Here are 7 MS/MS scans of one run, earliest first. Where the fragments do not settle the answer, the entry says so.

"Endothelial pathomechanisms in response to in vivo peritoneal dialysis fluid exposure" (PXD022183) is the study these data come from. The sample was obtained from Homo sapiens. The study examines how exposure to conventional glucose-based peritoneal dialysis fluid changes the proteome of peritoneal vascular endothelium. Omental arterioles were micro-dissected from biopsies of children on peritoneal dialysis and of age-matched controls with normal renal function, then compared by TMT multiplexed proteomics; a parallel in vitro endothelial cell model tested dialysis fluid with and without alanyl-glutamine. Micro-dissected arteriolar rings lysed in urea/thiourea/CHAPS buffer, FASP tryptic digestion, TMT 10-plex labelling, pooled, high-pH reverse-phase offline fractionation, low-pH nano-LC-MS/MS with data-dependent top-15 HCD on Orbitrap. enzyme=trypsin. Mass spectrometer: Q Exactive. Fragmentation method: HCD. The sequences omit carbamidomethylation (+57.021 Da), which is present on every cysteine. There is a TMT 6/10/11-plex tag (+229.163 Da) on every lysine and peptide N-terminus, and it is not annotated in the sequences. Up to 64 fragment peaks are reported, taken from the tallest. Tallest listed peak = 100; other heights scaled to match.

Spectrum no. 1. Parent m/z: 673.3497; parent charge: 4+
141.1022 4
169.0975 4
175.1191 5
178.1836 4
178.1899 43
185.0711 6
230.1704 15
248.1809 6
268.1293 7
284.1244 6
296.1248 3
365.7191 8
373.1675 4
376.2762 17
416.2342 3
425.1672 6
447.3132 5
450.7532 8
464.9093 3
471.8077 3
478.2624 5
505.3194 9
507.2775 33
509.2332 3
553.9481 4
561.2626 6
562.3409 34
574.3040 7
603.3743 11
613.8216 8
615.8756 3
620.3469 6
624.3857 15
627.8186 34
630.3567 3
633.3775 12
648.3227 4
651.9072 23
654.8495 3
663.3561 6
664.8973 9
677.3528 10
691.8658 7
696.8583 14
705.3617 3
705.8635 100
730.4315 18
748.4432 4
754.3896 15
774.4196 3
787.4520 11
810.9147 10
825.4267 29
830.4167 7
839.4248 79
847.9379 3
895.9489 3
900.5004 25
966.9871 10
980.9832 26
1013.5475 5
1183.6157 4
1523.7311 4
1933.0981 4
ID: GETGPAGRP[Oxidation]GEVGPP[Oxidation]GP[Oxidation]P[Oxidation]GPAGEK
Certainty: 0.75
Fragment ions:
* 141.1022 = PA-CO internal
* 169.0975 = PA internal
* 230.1704 = cleaved tag
* 268.1293 = GPP[Oxidation] internal
* 284.1244 = P[Oxidation]GP[Oxidation] internal
* 365.7191 = y5^2
* 376.2762 = y1
* 416.2342 = b2
* 450.7532 = y7^2
* 478.2624 = b8^2
* 505.3194 = y2
* 507.2775 = y8^2
* 509.2332 = P[Oxidation]P[Oxidation]GPAG internal
* 562.3409 = y3
* 574.3040 = b4
* 627.8186 = b11^2
* 633.3775 = y4
* 677.3528 = b12^2
* 696.8583 = b13-H2O^2
* 705.8635 = b13^2
* 730.4315 = y5
* 754.3896 = b14^2
* 787.4520 = y6
* 810.9147 = b15^2
* 830.4167 = b16-H2O^2
* 839.4248 = b16^2
* 895.9489 = b17^2
* 900.5004 = y7
* 980.9832 = b19^2
* 1013.5475 = y8
* 1183.6157 = y10

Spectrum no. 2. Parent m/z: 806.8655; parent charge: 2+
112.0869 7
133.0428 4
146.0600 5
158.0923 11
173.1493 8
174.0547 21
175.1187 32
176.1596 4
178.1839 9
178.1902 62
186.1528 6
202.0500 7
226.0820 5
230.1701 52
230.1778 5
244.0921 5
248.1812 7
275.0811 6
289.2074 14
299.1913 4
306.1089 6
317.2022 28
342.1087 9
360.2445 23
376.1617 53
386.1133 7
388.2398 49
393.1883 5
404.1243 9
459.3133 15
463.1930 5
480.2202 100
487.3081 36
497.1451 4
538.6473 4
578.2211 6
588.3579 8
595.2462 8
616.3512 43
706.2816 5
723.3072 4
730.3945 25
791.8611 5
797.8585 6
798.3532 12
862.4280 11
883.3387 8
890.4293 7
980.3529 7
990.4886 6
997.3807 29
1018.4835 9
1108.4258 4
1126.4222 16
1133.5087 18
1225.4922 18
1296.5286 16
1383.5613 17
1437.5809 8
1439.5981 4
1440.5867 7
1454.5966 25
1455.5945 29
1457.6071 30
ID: SAVENCQDSW[Dioxidation]R
Certainty: 0.90
Modifications: dioxidation on W10
Precursor error: +0.9 ppm
Bonds covered: 10 of 10
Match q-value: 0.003
Species: Homo sapiens
Fragment ions:
* 112.0869 = R-NH3 immonium
* 133.0428 = C(cam) immonium
* 158.0923 = y1-NH3
* 175.1187 = y1
* 226.0820 = EN-H2O internal
* 230.1701 = cleaved tag
* 244.0921 = EN internal
* 275.0811 = NC internal
* 289.2074 = a1
* 306.1089 = SW[Dioxidation] internal
* 317.2022 = b1
* 360.2445 = a2
* 376.1617 = y2-NH3
* 386.1133 = ENC-H2O internal
* 388.2398 = b2
* 393.1883 = y2
* 404.1243 = ENC internal
* 459.3133 = a3
* 463.1930 = y3-NH3
* 480.2202 = y3
* 487.3081 = b3
* 578.2211 = y4-NH3
* 588.3579 = a4
* 595.2462 = y4
* 616.3512 = b4
* 706.2816 = y5-NH3
* 723.3072 = y5
* 730.3945 = b5
* 797.8585 = prec-H2O^2
* 798.3532 = prec-NH3^2
* 862.4280 = a6
* 883.3387 = y6
* 890.4293 = b6
* 980.3529 = y7-NH3
* 990.4886 = a7
* 997.3807 = y7
* 1018.4835 = b7
* 1126.4222 = y8
* 1133.5087 = b8
* 1225.4922 = y9
* 1296.5286 = y10

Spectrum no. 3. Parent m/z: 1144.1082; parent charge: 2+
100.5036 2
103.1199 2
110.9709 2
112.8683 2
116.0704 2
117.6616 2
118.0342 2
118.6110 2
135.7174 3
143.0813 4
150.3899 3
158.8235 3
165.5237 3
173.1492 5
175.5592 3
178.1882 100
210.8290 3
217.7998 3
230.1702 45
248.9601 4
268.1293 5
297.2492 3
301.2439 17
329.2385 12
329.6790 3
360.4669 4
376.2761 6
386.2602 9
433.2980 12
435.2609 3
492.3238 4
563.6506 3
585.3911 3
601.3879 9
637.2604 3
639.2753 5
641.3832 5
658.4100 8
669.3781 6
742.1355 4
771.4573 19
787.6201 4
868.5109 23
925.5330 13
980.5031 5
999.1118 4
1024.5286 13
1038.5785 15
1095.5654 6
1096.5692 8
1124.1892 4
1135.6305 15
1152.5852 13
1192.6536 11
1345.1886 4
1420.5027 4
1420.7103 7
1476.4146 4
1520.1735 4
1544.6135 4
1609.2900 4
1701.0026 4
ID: VGP[Oxidation]P[Oxidation]GPSGNAGPP[Oxidation]GPP[Oxidation]GPAGK
Certainty: 0.70
Fragment ions:
* 230.1702 = cleaved tag
* 268.1293 = P[Oxidation]GP internal
* 301.2439 = a1
* 329.2385 = b1
* 376.2761 = y1
* 386.2602 = b2
* 433.2980 = y2
* 601.3879 = y4
* 641.3832 = y5-NH3
* 658.4100 = y5
* 669.3781 = b5
* 771.4573 = y6
* 868.5109 = y7
* 925.5330 = y8
* 1024.5286 = b9
* 1038.5785 = y9
* 1095.5654 = b10
* 1135.6305 = y10
* 1152.5852 = b11
* 1192.6536 = y11

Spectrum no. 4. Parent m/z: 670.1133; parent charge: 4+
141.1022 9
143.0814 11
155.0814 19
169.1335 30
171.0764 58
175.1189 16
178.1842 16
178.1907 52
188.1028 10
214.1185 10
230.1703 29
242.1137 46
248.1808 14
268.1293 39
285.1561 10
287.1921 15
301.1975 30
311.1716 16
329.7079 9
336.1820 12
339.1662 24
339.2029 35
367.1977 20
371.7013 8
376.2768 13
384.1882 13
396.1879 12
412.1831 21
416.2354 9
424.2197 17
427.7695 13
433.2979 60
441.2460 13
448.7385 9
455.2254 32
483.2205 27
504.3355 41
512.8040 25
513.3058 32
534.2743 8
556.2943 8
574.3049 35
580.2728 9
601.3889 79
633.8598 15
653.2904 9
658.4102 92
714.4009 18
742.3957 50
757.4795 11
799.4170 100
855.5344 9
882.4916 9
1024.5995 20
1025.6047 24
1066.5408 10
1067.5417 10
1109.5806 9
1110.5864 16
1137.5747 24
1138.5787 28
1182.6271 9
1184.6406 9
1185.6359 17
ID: GENGSPGAPGAPGHPGPPGPVGPAGK via the M+3 peak
Certainty: 0.85
Modifications: only the fixed ones
Bonds covered: 9 of 25
Species: Homo sapiens
Fragment ions:
* 230.1703 = cleaved tag
* 242.1137 = GSP internal
* 287.1921 = b1
* 301.1975 = y4^2
* 311.1716 = GPVG internal
* 329.7079 = y5^2
* 376.2768 = y1
* 416.2354 = b2
* 427.7695 = y7^2
* 433.2979 = y2
* 504.3355 = y3
* 601.3889 = y4
* 658.4102 = y5
* 757.4795 = y6

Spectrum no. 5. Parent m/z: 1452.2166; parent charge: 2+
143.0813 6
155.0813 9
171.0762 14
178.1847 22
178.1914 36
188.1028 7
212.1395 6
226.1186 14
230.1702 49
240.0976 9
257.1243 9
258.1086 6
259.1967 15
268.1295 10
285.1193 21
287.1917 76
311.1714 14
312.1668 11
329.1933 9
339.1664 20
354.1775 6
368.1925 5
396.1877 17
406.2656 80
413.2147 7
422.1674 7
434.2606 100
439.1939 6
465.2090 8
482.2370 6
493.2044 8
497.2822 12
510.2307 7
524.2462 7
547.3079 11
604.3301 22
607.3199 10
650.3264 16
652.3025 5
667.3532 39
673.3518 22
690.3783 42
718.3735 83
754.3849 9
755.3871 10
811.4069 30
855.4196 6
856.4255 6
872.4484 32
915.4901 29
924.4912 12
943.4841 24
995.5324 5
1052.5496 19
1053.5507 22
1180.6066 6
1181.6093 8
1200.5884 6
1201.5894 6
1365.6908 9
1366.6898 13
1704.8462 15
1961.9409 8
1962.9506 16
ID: GFP[Oxidation]GNPGAP[Oxidation]GSP[Oxidation]GPAGQQGAIGSP[Oxidation]GPAGPR
Certainty: 0.70
Fragment ions:
* 143.0813 = P[Oxidation]G-CO internal
* 155.0813 = PG internal
* 171.0762 = P[Oxidation]G internal
* 226.1186 = PGA internal
* 230.1702 = cleaved tag
* 240.0976 = P[Oxidation]GS-H2O internal
* 257.1243 = QQ internal
* 258.1086 = P[Oxidation]GS internal
* 259.1967 = a1
* 268.1295 = P[Oxidation]GP internal
* 285.1193 = P[Oxidation]GN internal
* 287.1917 = b1
* 312.1668 = y3-NH3
* 329.1933 = y3
* 339.1664 = PGAP[Oxidation] internal
* 354.1775 = PAGQ internal
* 396.1877 = PGAP[Oxidation]G internal
* 406.2656 = a2
* 434.2606 = b2
* 439.1939 = P[Oxidation]GNPG internal
* 482.2370 = PAGQQ internal
* 497.2822 = y5
* 510.2307 = P[Oxidation]GNPGA internal
* 524.2462 = P[Oxidation]GPAGQ internal
* 547.3079 = b3
* 604.3301 = b4
* 650.3264 = y7-NH3
* 667.3532 = y7
* 690.3783 = a5
* 718.3735 = b5
* 754.3849 = y8
* 811.4069 = y9
* 855.4196 = b7-NH3
* 856.4255 = b7-NH3 isotope
* 872.4484 = b7
* 915.4901 = a8
* 924.4912 = y10
* 943.4841 = b8
* 995.5324 = y11
* 1052.5496 = y12
* 1053.5507 = y12 isotope
* 1180.6066 = y13
* 1181.6093 = y13 isotope
* 1200.5884 = b11
* 1201.5894 = b11 isotope
* 1365.6908 = y15
* 1366.6898 = y15 isotope
* 1961.9409 = b20-H2O
* 1962.9506 = b20-H2O isotope

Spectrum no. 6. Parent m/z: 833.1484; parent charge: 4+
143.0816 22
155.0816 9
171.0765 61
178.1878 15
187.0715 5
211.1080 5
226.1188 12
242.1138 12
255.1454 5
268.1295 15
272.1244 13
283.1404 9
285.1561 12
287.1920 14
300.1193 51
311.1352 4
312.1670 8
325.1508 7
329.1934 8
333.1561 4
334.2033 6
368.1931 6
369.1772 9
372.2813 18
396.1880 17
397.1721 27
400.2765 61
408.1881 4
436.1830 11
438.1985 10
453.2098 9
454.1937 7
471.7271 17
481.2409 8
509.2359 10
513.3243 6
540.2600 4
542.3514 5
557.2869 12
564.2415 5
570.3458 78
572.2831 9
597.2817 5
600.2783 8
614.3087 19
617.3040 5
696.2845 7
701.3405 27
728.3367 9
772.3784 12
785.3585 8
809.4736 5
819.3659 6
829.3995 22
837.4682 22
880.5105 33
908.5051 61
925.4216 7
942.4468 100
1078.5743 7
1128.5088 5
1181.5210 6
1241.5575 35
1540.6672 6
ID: GLP[Oxidation]GPP[Oxidation]GAP[Oxidation]GPQGFQGPP[Oxidation]GEP[Oxidation]GEP[Oxidation]GASGPMGPR
Certainty: 0.70
Fragment ions:
* 143.0816 = P[Oxidation]G-CO internal
* 155.0816 = GP internal
* 171.0765 = P[Oxidation]G internal
* 187.0715 = GE internal
* 211.1080 = PP[Oxidation] internal
* 226.1188 = PQ internal
* 242.1138 = P[Oxidation]GA internal
* 255.1454 = y2-NH3
* 268.1295 = P[Oxidation]GP internal
* 283.1404 = GPQ internal
* 287.1920 = b1
* 300.1193 = P[Oxidation]GE internal
* 312.1670 = y3-NH3
* 325.1508 = GPP[Oxidation]G internal
* 329.1934 = y3
* 333.1561 = QGF internal
* 372.2813 = a2
* 396.1880 = P[Oxidation]GPQ internal
* 397.1721 = PP[Oxidation]GE internal
* 400.2765 = b2
* 438.1985 = P[Oxidation]GPP[Oxidation]G internal
* 453.2098 = P[Oxidation]GPQG internal
* 471.7271 = y10^2
* 509.2359 = P[Oxidation]GPP[Oxidation]GA internal
* 513.3243 = b3
* 540.2600 = y5-NH3
* 542.3514 = a4
* 557.2869 = y5
* 570.3458 = b4
* 597.2817 = y6-NH3
* 600.2783 = P[Oxidation]GPQGF internal
* 614.3087 = y6
* 701.3405 = y7
* 772.3784 = y8
* 809.4736 = a7
* 819.3659 = y17^2
* 829.3995 = y9
* 837.4682 = b7
* 880.5105 = a8
* 908.5051 = b8
* 925.4216 = y10-NH3
* 942.4468 = y10
* 1078.5743 = b10
* 1128.5088 = y12
* 1241.5575 = y13
* 1540.6672 = y16

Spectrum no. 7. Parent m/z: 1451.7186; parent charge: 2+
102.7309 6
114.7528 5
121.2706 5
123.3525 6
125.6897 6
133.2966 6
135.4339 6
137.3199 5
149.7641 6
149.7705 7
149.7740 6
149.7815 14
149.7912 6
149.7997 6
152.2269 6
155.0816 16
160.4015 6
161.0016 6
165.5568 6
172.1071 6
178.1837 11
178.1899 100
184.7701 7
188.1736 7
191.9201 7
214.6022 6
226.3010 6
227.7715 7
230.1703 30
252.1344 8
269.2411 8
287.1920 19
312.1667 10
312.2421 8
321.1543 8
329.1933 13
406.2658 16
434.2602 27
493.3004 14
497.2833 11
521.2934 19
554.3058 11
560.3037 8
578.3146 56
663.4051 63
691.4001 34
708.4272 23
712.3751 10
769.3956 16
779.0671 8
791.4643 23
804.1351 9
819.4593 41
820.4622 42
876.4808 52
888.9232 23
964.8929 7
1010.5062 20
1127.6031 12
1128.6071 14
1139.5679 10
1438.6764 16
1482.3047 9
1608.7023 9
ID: GFSGLQGPPGPP[Oxidation]GSPGEQGPSGASGPAGPR
Certainty: 0.20
Lower-ranked matches: GFSGLQGPPGPPGSP[Oxidation]GEQGPSGASGPAGPR - 0.20
The fragments leave the site open.
Fragment ions (best match):
* 230.1703 = cleaved tag
* 252.1344 = GPP internal
* 287.1920 = b1
* 312.1667 = y3-NH3
* 329.1933 = y3
* 406.2658 = a2
* 434.2602 = b2
* 493.3004 = a3
* 497.2833 = y5
* 521.2934 = b3
* 554.3058 = y6
* 560.3037 = b4-H2O
* 578.3146 = b4
* 663.4051 = a5
* 691.4001 = b5
* 712.3751 = y8
* 769.3956 = y9
* 791.4643 = a6
* 819.4593 = b6
* 820.4622 = b6 isotope
* 876.4808 = b7
* 1010.5062 = y12
* 1127.6031 = b10
* 1128.6071 = b10 isotope